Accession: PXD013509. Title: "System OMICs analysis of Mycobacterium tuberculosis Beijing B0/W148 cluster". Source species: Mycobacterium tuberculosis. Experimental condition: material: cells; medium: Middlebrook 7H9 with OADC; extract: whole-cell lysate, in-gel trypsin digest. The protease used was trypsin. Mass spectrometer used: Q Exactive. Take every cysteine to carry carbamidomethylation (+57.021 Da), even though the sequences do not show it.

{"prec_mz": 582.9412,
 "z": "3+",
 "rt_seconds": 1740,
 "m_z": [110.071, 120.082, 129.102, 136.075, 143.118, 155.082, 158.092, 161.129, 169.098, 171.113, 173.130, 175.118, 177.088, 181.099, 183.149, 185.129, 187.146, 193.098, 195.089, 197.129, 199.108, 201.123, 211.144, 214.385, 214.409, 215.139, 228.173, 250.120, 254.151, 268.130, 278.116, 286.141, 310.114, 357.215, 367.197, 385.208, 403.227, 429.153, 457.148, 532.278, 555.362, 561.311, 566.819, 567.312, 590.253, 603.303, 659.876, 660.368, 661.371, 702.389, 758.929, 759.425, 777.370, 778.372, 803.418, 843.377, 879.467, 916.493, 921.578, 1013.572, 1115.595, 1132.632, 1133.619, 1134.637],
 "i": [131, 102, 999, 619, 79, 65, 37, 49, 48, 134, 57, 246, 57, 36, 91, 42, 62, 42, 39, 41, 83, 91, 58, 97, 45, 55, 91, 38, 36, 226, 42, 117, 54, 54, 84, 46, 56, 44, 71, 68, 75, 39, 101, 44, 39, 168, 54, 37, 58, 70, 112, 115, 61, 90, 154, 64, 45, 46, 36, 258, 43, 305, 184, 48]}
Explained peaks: 110.071 = immonium H, 136.075 = immonium Y, 158.092 = y1-NH3, 175.118 = y1, 250.120 = a3, 278.116 = b3, 310.114 = int DGH, 403.227 = y3, 457.148 = int M(+15.99)DGH, 532.278 = y4, 566.819 = y10-H2O++, 567.312 = y10-NH3++, 603.303 = y5, 702.389 = y6, 803.418 = y7, 916.493 = y8, 1013.572 = y9, 1132.632 = y10-H2O
Ranked matches:
- GGYM(+15.99)DGHPLTVAEVER	very strong, 99%
Elemental formula: C74H115N21O26S | Calculated mass: 1745.8043 Da | Precursor mass error: -1.4 ppm | Bonds covered: 9 of 15 | Source protein: Large ribosomal subunit protein uL10 (rplJ, P9WHE7) | Residues: 107-122 | Protein's organism: Mycobacterium tuberculosis | Neutral mass: 1745.802 Da | Order not fixed by the main ion series: G1-Y3, M4-H7, V14-E15